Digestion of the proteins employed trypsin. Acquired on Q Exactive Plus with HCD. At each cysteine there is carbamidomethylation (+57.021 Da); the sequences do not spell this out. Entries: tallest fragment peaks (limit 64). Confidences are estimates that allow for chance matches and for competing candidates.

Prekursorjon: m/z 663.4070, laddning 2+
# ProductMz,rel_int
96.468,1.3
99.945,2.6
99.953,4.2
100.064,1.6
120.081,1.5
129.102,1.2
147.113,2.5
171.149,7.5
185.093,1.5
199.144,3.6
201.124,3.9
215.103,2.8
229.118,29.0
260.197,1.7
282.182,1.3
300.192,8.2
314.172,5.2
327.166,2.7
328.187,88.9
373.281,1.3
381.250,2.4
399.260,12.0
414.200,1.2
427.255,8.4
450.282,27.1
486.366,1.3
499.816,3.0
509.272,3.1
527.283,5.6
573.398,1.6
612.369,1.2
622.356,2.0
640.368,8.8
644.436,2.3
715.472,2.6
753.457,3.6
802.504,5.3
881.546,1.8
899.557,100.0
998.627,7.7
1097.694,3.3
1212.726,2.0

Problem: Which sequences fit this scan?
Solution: IDVVPSAASLIIK
How sure: 99%

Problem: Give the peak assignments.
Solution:
147.11  y1+
260.20  y2+
373.28  y3+
486.37  y4+
573.40  y5+
644.44  y6+
715.47  y7+
802.50  y8+
899.56  y9+
450.28  y9++
998.63  y10+
499.82  y10++
1097.69  y11+
1212.73  y12+
229.12  b2+
328.19  b3+
427.26  b4+
129.10  y1-H2O+
881.55  y9-H2O+
201.12  a2+
300.19  a3+
399.26  a4+
171.15  internal VV-CO
185.09  internal PS
199.14  internal VV
215.10  internal DV
314.17  internal DVV
327.17  internal PSAA
414.20  internal PSAAS
527.28  internal PSAASL

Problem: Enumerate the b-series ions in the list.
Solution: b2, b3 and b4.